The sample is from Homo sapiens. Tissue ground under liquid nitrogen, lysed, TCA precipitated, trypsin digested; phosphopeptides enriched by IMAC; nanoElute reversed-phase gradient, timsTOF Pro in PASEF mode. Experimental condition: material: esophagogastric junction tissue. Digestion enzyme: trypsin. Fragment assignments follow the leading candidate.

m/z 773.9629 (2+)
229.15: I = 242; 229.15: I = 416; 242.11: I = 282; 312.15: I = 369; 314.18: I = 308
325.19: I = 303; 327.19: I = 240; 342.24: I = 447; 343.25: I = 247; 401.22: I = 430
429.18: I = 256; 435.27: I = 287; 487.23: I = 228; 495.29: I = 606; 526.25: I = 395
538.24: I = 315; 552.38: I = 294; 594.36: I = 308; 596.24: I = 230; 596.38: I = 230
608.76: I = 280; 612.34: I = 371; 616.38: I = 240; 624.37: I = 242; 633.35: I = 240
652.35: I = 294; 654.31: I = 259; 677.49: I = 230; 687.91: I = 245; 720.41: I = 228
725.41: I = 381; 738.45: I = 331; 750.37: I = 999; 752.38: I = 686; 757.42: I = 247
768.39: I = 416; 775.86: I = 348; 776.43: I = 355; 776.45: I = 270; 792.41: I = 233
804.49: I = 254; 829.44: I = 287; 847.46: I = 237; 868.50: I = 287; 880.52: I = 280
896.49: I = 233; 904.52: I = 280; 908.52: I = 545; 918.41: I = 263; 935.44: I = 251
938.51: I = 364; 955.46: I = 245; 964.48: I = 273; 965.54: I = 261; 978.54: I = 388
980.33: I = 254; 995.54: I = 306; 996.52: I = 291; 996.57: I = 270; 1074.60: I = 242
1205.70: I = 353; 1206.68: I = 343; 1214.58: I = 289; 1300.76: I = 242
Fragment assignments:
229.15: y_2 +PL
342.24: y_3 +L
552.38: y_5 +PL
495.29: b_5
594.36: b_6 +V
908.52: b_10
995.54: b_11 +S
1205.70: b_13 +PL
720.41: b_8-H2O
978.54: b_11-NH3
1074.60: b_12-H2O
1300.76: b_14-H2O
Leading candidate: VINPAVGSGLSPLLPL (90%)
PTMs: none; Error: -1.2 ppm; Matched intensity: 21%; Organism: Homo sapiens; Measured neutral mass: 1545.911 Da; Specificity: one end was not made by the enzyme; Residues the ladder does not order: V1-A5, G7-L10, P12-L13, P15-L16